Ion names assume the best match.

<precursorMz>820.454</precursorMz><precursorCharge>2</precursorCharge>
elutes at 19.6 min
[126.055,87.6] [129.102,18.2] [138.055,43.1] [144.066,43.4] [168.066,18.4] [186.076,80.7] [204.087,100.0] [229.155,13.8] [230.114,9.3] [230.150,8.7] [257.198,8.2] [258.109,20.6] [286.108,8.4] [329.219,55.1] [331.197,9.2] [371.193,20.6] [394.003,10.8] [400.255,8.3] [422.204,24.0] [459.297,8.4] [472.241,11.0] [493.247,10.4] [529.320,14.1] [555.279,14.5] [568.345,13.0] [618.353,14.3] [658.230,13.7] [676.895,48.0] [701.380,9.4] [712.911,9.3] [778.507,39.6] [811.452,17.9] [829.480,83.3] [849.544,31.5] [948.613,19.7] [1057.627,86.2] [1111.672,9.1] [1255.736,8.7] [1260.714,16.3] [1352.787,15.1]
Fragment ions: y6+ = 778.507; y7+ +A = 849.544; y8+ +V = 948.613; y9+ +Y = 1111.672; y11+ +GS = 1255.736; y12+ +P = 1352.787; y12++ = 676.895; y1-H2O+ = 129.102; y2-H2O+ = 257.198; parent-H2O++ = 811.452
Matches:
  ESAPGSYVAPHLRKK: 90%
Modifications: none
Molecular formula: C73H118N22O21
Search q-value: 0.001
Source protein: Protein CDV3 homolog (LOC103517434, A0A1S3DFQ8)
Location: 228-242

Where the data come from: This one is from Diaphorina citri. Prep note: protease digestion skipped. The mass spectrometer was Orbitrap Fusion Lumos.